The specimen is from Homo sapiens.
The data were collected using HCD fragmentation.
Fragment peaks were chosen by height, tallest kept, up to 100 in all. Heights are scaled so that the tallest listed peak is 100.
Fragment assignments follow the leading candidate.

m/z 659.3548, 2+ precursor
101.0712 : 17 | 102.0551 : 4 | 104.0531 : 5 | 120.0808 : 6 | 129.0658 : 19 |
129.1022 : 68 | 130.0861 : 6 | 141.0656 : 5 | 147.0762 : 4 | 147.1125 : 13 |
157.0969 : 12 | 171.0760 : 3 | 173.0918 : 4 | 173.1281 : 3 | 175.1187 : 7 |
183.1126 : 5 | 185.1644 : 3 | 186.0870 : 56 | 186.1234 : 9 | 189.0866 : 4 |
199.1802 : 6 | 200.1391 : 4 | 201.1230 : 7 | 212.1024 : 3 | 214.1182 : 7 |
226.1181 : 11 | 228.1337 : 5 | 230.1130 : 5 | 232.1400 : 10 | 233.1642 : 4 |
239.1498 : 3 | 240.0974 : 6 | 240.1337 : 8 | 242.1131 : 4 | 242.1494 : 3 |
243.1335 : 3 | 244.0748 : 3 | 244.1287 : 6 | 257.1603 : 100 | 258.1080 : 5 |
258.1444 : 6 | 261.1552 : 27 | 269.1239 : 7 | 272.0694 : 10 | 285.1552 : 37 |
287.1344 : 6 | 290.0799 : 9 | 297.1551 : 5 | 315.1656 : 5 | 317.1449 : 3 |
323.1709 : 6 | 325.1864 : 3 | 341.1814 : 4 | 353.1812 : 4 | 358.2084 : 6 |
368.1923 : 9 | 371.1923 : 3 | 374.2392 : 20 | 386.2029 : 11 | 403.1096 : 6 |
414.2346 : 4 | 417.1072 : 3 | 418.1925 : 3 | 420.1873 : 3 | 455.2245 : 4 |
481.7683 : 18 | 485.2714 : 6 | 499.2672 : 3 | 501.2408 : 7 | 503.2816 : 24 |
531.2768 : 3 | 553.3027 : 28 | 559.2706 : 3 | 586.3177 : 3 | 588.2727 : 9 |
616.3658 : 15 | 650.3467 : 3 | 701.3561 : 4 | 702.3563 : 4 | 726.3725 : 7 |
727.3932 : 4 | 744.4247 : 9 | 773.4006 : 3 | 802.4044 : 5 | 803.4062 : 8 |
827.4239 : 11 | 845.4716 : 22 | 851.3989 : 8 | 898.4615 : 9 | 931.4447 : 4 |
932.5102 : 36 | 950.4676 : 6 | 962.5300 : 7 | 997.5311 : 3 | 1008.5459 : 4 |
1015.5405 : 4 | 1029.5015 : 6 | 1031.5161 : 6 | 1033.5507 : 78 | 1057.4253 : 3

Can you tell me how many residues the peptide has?
Residues: 13.

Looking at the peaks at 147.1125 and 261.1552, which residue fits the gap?
The two peaks differ by 114.0427; this matches asparagine (N), residue mass 114.0429.

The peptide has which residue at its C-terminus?
K (lysine).

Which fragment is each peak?
ion	m/z
y1	147.1125
y2	261.1552
y3	374.2392
y4	503.2816
y5	616.3658
y6	744.4247
y7	845.4716
y8	932.5102
y9	1033.5507
b2	129.0658
b3	186.0870
b4	285.1552
b5	386.2029
y1-H2O	129.1022
y1-NH3	130.0861
y2-NH3	244.1287
y4-H2O	485.2714
y6-NH3	727.3932
y7-H2O++	414.2346
y9-H2O	1015.5405
y11-H2O++	586.3177
b5-H2O	368.1923
b6-H2O	455.2245
a2	101.0712
a4	257.1603
a5	358.2084
precursor-H2O++	650.3467
int. GV	157.0969
int. TS-H2O	171.0760
int. VT-CO	173.1281
int. VT-H2O	183.1126
int. TS	189.0866
int. LN-CO	200.1391
int. VT	201.1230
int. TQ-H2O	212.1024
int. GGV	214.1182
int. LN	228.1337
int. TQ	230.1130
int. GVT-H2O	240.1337
int. QI	242.1494
int. IE	243.1335
int. GVT	258.1444
int. GGVT	315.1656
int. STQ	317.1449
int. QIE-H2O	353.1812
int. QIE	371.1923
int. TSTQ	418.1925
imm E	102.0551

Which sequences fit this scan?
1) AGGVTSTQIELNK (0.99)

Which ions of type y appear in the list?
y1, y2, y3, y4, y5, y6, y7, y8 and y9.

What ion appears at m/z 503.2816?
You are looking at y4 at m/z 503.2816, which corresponds to the last 4 residues (ELNK), charge 1+.

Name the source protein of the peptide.
Myosin-3 (MYH3, P11055), residues 1154 to 1166.

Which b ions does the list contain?
b2, b3, b4 and b5.